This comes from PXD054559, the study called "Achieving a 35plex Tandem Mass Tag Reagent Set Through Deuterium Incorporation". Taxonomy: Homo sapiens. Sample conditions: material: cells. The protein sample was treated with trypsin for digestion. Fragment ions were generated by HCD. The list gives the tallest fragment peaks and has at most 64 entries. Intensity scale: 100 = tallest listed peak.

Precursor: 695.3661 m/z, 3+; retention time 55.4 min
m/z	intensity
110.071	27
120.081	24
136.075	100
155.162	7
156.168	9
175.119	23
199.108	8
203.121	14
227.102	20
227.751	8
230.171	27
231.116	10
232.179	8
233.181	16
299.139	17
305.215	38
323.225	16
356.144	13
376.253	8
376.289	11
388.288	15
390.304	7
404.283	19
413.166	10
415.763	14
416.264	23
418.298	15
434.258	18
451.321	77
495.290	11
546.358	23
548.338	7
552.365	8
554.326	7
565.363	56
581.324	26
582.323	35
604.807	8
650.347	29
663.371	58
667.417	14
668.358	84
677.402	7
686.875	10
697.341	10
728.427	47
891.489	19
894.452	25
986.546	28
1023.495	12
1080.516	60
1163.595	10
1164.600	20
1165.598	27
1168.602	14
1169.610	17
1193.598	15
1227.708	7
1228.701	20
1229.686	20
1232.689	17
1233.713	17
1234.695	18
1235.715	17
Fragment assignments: 120.081 (imm(F)); 136.075 (imm(Y)); 199.108 (internal PE-CO); 227.102 (internal PE); 305.215 (intact tag); 356.144 (internal PEE); 413.166 (internal PEEG); 434.258 (b1); 451.321 (y1); 548.338 (y2-NH3); 565.363 (y2); 581.324 (b2); 650.347 (b3-H2O); 668.358 (b3); 728.427 (y3); 891.489 (y4); 894.452 (b5); 1023.495 (b6); 1080.516 (b7); 1193.598 (b8)
What it could be:
1. [+304.2071]-EFSPEEGLYYNK[+304.2071]: 0.99
Modifications: a TMTpro tag on the N-terminus and a TMTpro tag on K12 | Theoretical neutral mass: 2083.0759 Da | Error: +0.3 ppm | Bonds covered: 10 of 11 | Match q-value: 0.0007 | Protein match: Erythroid differentiation-related factor 1 (EDRF1, Q3B7T1)